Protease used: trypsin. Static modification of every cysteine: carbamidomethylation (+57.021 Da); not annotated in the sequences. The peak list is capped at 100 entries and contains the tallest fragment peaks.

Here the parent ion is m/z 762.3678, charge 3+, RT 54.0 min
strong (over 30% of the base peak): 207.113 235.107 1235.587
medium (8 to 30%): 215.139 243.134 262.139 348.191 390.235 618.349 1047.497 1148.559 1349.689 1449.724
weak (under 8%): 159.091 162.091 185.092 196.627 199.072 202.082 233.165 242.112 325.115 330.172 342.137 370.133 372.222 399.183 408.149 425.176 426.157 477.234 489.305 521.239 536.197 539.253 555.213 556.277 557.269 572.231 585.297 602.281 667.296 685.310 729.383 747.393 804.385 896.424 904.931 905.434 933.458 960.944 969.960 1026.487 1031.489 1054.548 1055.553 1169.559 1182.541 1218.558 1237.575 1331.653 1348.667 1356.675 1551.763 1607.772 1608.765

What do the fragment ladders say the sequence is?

Taking the precursor at m/z 762.3678 with its charge of 3+, we get a neutral mass of 2284.082 Da.

From the C-terminus, the y series, with water plus one proton (19.018) as its origin:
y2 262.139: +243.121 = maybe D + K, or R + S; order not shown
y3 390.235: +128.096 = K
y4 489.305: +99.070 = V
y5 618.349: +129.044 = E
y6 747.393: +129.044 = E
y7 933.458: +186.065 = W
y8 1047.497: +114.039 = N
y9 1148.559: +101.062 = T
y10 1235.587: +87.028 = S
y11 1348.667: +113.080 = L/I
y12 1449.724: +101.057 = T
What is left from the last y ion to MH+: 835.36 = a stretch of undetermined residues

With a proton (1.007) as the starting point, the b ladder from the N-terminus reads:
b2 235.107: +234.100 = maybe A + Y, or F + S, or H + P; order not shown
b3 348.191: +113.084 = L/I
b4 477.234: +129.043 = E

The complement of y 1449.724 lies 359.14 from b 477.234: a stretch of undetermined residues

Result: {234.100}LE{359.14}TLSTNWEEVK{243.121}, incomplete where a mass is shown. Mass does not tell L from I, so L stands for either.

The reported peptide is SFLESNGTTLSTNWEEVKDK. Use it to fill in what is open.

SF accounts for the 234.100 gap (calc. 234.100).
SNGT accounts for the 359.14 gap (calc. 359.144).
DK accounts for the 243.121 gap (calc. 243.122).
Calculated mass 2284.086 Da; observed 2284.082 Da.

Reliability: 0.99
Peak annotations: 159.091 immonium W, 202.082 internal SN, 207.113 a2, 215.139 internal TL, 235.107 b2, 243.134 internal LE, 262.139 y2, 348.191 b3, 372.222 y3-H2O, 390.235 y3, 477.234 b4, 489.305 y4, 618.349 y5, 729.383 y6-H2O, 747.393 y6, 804.385 y14++, 896.424 y16-NH3++, 904.931 y16++, 933.458 y7, 960.944 y17-NH3++, 1047.497 y8, 1148.559 y9, 1218.558 y10-NH3, 1235.587 y10, 1331.653 y11-NH3, 1348.667 y11, 1449.724 y12, 1607.772 y14